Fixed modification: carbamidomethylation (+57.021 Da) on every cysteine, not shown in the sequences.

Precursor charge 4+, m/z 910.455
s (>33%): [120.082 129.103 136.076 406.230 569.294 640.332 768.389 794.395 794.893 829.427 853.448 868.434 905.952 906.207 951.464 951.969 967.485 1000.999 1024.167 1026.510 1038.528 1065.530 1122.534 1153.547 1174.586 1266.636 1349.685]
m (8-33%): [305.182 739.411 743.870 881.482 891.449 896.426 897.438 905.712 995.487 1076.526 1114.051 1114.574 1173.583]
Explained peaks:
305.182 → y3 +TGK
406.230 → y4 +T
569.294 → y5 +Y
640.332 → y6 +A
853.448 → y8 +NV
967.485 → y9 +N
1038.528 → y10 +A
1153.547 → y11 +D
1266.636 → y12 +I
1173.583 → y21^2
768.389 → b6
881.482 → b7 +L
1349.685 → b11
743.870 → b12^2 +H
794.395 → b13^2 +T
951.464 → b15^2 +WQ
1000.999 → b16^2 +V
1122.534 → b18^2 +QD
129.103 → y1-18
905.712 → precursor-18^4
905.952 → precursor-17^4
120.082 → imm F
136.076 → imm Y
794.893 → b13^2 M+1
906.207 → precursor-17^4 M+1
951.969 → b15^2 M+1
Top candidate: RMGFLYLTFYGHTWQVQDKIDANNVAYTTGK isolated at M+1
Estimated probability: 90%
Modifications: none
Elemental formula: C167H245N43O47S
Theoretical neutral mass: 3636.7824 Da
Cleavages seen: 18 of 30
Source protein: Gamma-butyrobetaine dioxygenase (BBOX1, O75936)
Location: 168-198
Organism: Homo sapiens
Measured neutral mass: 3637.791 Da (M+1 peak)

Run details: Source species: Homo sapiens. The sample was digested using trypsin. Acquired with HCD fragmentation.